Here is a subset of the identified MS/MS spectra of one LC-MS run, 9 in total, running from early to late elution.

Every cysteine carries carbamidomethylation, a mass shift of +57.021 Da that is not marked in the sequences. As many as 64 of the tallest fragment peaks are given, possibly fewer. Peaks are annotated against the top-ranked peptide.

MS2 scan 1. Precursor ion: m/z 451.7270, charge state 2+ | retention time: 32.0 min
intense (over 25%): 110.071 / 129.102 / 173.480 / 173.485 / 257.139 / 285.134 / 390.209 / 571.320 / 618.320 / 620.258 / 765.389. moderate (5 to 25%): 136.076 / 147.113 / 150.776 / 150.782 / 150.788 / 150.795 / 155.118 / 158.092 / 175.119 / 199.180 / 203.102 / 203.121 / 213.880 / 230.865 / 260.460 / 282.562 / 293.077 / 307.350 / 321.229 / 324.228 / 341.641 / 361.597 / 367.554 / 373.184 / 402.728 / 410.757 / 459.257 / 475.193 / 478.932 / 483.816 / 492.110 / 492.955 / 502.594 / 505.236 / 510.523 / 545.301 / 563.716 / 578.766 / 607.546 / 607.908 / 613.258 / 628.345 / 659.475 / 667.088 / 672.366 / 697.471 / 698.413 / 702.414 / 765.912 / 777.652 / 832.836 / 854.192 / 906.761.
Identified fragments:
ion	m/z
y1	175.119
y3	390.209
y4	505.236
y5	618.320
y6	765.389
b2	285.134
y1-NH3	158.092
y3-NH3	373.184
a2	257.139
immonium H	110.071
Candidate: HFLDTNR [high, 99%]

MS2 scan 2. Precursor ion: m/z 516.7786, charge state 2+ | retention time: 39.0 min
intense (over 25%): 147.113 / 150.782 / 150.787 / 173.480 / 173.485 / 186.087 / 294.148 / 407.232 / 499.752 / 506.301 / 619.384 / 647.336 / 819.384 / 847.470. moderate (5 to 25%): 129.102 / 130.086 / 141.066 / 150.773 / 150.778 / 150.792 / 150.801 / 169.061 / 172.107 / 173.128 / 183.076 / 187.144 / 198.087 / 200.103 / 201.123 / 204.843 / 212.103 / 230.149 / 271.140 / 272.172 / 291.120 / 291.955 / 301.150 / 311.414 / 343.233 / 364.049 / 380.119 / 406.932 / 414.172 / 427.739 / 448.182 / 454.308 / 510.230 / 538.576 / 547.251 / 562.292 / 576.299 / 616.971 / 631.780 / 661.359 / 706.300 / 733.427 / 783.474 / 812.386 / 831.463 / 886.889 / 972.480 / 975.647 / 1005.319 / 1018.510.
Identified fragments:
ion	m/z
y1	147.113
y2	294.148
y3	407.232
y4	506.301
y5	619.384
y6	733.427
y7	847.470
b2	186.087
b4	414.172
y1-H2O	129.102
y1-NH3	130.086
y2-CH4SO	230.149
y3-CH4SO	343.233
y7-CH4SO	783.474
b2-NH3	169.061
b5-NH3	510.230
Candidate: ANNNLVIM(ox)K [high, 99%]

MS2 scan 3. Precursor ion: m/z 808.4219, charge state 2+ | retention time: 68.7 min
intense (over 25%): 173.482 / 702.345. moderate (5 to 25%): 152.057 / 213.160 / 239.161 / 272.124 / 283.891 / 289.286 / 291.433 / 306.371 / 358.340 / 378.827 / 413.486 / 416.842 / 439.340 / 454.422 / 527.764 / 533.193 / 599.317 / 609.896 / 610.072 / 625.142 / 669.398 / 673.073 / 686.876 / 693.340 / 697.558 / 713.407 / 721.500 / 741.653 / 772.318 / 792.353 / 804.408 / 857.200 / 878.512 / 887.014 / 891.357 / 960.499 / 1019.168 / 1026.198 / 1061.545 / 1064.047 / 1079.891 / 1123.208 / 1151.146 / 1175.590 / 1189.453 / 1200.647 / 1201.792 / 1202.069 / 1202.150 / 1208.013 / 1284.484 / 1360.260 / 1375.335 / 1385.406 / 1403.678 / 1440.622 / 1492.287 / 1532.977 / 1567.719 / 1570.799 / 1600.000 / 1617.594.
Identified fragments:
ion	m/z
y8	804.408
y10	960.499
y11	1061.545
y12	1175.590
y14	1403.678
y14^2	702.345
b2	213.160
y14-H2O^2	693.340
Candidate: VLPMNTGVEGGETAIK [fairly high, 90%]

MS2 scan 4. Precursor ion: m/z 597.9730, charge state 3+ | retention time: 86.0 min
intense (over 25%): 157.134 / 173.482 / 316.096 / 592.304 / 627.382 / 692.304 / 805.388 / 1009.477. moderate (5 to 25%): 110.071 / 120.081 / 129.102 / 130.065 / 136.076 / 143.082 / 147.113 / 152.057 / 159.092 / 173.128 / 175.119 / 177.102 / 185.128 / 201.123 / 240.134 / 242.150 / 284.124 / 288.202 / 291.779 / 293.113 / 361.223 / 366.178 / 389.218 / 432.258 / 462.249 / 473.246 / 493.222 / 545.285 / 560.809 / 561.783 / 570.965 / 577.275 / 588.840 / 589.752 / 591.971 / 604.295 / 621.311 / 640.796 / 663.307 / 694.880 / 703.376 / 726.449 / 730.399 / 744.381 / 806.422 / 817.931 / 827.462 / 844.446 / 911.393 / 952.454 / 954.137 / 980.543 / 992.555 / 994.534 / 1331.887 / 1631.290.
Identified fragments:
ion	m/z
y1	175.119
y2	288.202
y5	627.382
y6	726.449
y7^2	432.258
y8	992.555
y10^2	588.840
y12^2	694.880
y13^2	730.399
b3-NH3	316.096
b9-H2O	911.393
precursor-H2O^3	591.971
precursor-NH3^3	592.304
internal-APD	284.124
internal-EHV	366.178
internal-PDALEH	663.307
immonium H	110.071
Candidate: QGM(ox)APDALEHVPLELR [high, 99%]

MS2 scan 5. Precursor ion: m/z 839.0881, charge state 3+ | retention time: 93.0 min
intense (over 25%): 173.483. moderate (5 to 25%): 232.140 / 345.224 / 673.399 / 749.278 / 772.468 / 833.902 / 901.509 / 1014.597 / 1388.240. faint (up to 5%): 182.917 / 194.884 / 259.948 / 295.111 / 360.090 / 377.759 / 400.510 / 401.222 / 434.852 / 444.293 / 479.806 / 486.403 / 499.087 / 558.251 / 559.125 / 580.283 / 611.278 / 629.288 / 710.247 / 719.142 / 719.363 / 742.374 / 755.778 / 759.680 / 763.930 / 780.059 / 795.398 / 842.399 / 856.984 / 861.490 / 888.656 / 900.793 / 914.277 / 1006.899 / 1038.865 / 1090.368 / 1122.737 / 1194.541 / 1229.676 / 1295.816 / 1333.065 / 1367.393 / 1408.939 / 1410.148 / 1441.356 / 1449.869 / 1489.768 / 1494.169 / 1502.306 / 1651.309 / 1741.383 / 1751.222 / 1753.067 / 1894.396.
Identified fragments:
ion	m/z
y2	232.140
y3	345.224
y4	444.293
y6	673.399
y7	772.468
y8	901.509
y9	1014.597
y11	1229.676
b7	558.251
b8	629.288
b9	742.374
b8-H2O	611.278
b10-H2O	795.398
Candidate: TAGAADAALADM(ox)GPGSQLEVTQVIGR [fairly high, 90%]

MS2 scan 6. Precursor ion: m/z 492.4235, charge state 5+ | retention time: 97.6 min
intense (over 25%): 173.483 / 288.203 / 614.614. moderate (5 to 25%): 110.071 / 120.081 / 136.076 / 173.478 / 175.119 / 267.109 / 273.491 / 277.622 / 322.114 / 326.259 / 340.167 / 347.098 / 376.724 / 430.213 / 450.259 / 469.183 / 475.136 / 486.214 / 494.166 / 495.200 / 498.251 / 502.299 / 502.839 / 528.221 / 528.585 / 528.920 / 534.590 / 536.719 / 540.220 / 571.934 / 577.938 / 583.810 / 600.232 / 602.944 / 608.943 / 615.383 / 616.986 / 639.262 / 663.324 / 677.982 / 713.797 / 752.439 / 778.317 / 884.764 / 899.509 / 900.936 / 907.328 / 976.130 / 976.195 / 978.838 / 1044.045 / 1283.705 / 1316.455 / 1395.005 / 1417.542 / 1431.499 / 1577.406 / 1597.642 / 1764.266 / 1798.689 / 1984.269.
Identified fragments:
ion	m/z
y1	175.119
y2	288.203
y4	502.299
y5	615.383
y6	752.439
y6^2	376.724
y7	899.509
y7^2	450.259
y10^2	663.324
y12^3	534.590
b4	528.221
immonium H	110.071
immonium F	120.081
Candidate: NEHFAEEEFCHEFHLVDLR [high, 99%]

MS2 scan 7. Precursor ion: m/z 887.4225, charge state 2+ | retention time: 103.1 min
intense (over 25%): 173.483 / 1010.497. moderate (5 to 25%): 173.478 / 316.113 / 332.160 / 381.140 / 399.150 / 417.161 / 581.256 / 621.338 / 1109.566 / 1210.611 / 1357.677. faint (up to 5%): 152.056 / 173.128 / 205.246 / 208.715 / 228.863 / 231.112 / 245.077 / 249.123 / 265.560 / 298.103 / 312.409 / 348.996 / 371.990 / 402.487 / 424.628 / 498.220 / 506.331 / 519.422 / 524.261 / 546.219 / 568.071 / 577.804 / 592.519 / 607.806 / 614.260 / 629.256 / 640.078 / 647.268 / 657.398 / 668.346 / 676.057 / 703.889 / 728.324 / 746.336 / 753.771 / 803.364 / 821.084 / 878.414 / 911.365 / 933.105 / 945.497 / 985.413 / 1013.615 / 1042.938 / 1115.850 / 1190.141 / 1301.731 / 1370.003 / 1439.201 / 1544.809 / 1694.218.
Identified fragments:
ion	m/z
y5	621.338
y8	1010.497
y9	1109.566
y10	1210.611
y11	1357.677
b2	245.077
b3	316.113
b4	417.161
b3-H2O	298.103
b4-H2O	399.150
b5-H2O	546.219
b6-H2O	647.268
b7-H2O	746.336
precursor-H2O^2	878.414
internal-TF-H2O	231.112
internal-TF	249.123
Candidate: EDATFTVPYELTMTR [high, 99%]

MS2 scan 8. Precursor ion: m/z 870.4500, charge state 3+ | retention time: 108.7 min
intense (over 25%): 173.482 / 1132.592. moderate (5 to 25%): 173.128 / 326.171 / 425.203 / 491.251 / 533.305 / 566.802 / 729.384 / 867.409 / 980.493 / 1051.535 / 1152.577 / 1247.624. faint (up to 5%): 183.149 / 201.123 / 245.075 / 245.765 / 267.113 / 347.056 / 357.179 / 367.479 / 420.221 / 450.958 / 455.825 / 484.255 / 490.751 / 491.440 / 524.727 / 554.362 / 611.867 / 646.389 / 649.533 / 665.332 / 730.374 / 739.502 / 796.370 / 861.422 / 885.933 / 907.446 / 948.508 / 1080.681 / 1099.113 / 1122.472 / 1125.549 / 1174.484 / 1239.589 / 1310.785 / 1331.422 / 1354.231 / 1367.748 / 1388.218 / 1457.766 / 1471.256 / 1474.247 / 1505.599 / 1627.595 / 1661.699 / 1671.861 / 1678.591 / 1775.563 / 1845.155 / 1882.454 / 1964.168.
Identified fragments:
ion	m/z
y4	420.221
y5	533.305
y6	646.389
y9	948.508
y11	1132.592
y11^2	566.802
y12	1247.624
y14	1457.766
y14^2	729.384
b7	796.370
b8	867.409
b9	980.493
b9^2	490.751
b10	1051.535
b11	1152.577
b8-H2O^2	425.203
b14-H2O^2	730.374
internal-PLD	326.171
b9^2 isotope	491.251
Candidate: GHTNWVTAIATPLDPSSNTLLSASR [fairly high, 90%]

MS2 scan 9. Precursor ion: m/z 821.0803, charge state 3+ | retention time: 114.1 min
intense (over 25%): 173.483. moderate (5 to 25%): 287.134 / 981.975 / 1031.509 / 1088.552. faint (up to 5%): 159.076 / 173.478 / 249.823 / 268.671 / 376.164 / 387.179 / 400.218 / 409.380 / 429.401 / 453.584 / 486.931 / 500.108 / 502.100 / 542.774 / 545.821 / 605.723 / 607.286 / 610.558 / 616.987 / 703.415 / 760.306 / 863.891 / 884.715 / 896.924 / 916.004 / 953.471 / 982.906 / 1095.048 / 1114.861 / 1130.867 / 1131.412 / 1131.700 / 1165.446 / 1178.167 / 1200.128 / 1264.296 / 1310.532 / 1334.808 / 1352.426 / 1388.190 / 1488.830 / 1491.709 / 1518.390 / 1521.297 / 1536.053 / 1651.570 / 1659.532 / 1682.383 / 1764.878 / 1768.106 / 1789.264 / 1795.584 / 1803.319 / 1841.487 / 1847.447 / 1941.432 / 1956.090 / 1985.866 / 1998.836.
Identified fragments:
ion	m/z
y12^2	607.286
y17^2	896.924
y18^2	953.471
y19^2	981.975
y20^2	1031.509
b2	159.076
b3	287.134
b4	400.218
Candidate: TGQIVGLFGIFDGHGGPNAADYVR [fairly high, 90%]

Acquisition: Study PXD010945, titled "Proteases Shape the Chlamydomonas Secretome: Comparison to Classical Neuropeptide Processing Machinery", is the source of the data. The sample was obtained from Chlamydomonas reinhardtii. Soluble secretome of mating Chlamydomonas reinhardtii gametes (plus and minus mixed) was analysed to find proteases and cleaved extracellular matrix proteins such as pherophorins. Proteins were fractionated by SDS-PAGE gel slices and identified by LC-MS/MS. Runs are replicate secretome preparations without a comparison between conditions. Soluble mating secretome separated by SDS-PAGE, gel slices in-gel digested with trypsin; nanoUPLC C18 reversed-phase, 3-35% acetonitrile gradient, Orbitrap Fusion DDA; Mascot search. Sample details: material: soluble secretome of mating gametes; extract: SDS-PAGE gel slice, tryptic digest. The sample was digested using trypsin. Precursors were fragmented using HCD; instrument: Orbitrap Fusion.